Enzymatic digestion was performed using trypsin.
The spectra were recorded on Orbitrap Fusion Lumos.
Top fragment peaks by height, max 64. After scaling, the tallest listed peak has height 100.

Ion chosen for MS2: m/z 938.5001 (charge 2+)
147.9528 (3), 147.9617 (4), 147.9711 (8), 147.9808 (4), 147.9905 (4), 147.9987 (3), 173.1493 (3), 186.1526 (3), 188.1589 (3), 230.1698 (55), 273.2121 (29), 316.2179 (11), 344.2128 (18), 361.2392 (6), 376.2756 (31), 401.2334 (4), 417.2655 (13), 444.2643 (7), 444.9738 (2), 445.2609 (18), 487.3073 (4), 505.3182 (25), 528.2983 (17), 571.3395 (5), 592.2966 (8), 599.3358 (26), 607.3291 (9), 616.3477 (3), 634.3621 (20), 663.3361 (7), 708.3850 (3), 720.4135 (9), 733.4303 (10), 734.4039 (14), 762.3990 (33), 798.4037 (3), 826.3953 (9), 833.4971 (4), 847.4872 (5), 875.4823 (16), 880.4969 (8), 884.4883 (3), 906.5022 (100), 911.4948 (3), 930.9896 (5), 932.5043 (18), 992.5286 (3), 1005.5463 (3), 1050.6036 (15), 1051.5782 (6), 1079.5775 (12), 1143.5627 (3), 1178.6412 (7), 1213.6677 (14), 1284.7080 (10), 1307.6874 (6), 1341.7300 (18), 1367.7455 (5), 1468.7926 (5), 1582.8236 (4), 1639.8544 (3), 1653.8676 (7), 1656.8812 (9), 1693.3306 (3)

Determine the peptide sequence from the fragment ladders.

Precursor: m/z 938.5001; charge: 2+; neutral mass: 1874.986 Da.

Beginning at water plus a proton (19.018), read the y ions from the C-terminus:
y1 376.2756: +357.2578 = K(+229.16)
y2 505.3182: +129.0426 = E
y3 634.3621: +129.0439 = E
y4 733.4303: +99.0682 = V
y5 880.4969: +147.0666 = F
y7 1050.6036: +170.1067 = a mass that would fit A + V, or G + L/I
y8 1213.6677: +163.0641 = Y
y9 1284.7080: +71.0403 = A
Gap from the last y ion to MH+: 591.28 = an open gap

The b-ion series, read from the N-terminus, with a start of 1.007 (one proton):
b1 344.2128: +343.2055 = N with the terminal +229.16
b2 445.2609: +101.0481 = T
b3 592.2966: +147.0357 = M(+15.99)
b4 663.3361: +71.0395 = A
b5 826.3953: +163.0592 = Y
b 1143.5627: +317.1674 = an open gap

These steps get as far as [TMT6plex]-NTM[Oxidation]AY<170.1067>FVEEK[TMT6plex], leaving the gaps open.

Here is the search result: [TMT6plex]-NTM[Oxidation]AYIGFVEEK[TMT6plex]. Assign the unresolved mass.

- IG: calculated 170.106, observed 170.1067
Its calculated mass is 1874.985 Da, and the precursor gives 1874.986.

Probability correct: 0.99
Annotated peaks: 230.1698 = intact tag, 316.2179 = a1, 344.2128 = b1, 376.2756 = y1, 417.2655 = a2, 445.2609 = b2, 487.3073 = y2-H2O, 505.3182 = y2, 528.2983 = b3-CH4SO, 592.2966 = b3, 599.3358 = b4-CH4SO, 616.3477 = y3-H2O, 634.3621 = y3, 663.3361 = b4, 733.4303 = y4, 762.3990 = b5-CH4SO, 798.4037 = a5, 826.3953 = b5, 875.4823 = b6-CH4SO, 880.4969 = y5, 906.5022 = precursor-CH4SO++, 932.5043 = b7-CH4SO, 1050.6036 = y7, 1079.5775 = b8-CH4SO, 1143.5627 = b8, 1178.6412 = b9-CH4SO, 1213.6677 = y8, 1284.7080 = y9, 1307.6874 = b10-CH4SO, 1367.7455 = y10-CH4SO, 1468.7926 = y11-CH4SO